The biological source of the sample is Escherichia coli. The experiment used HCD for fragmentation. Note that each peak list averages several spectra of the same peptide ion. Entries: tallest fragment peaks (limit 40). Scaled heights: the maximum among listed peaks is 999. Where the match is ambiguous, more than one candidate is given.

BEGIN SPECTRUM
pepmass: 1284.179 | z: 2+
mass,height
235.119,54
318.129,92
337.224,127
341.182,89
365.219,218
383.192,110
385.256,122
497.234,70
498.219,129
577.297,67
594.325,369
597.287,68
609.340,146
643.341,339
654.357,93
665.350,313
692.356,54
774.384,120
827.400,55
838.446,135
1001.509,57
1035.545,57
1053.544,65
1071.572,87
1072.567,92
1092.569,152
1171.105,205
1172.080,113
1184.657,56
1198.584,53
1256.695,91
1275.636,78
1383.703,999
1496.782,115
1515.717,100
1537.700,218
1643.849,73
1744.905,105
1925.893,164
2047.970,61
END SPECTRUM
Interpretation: LLPLGDDVTFIPGHGPLSTLGYER
Estimated probability: 0.90
PTMs: none | Chemical formula: C118H183N29O35 | Intensity explained: 40%
Ion assignments:
m/z 1383.703: y13
m/z 1171.105: y22^2+
m/z 1092.569: y10
m/z 498.219: int PLGDD
m/z 1496.782: y14
m/z 383.192: int PLGD
m/z 1744.905: y16
m/z 1072.567: b10 M+1
m/z 1071.572: b10
m/z 1643.849: y15
m/z 597.287: int PLGDDV
m/z 1035.545: y9
m/z 1184.657: b11
m/z 692.356: y13^2+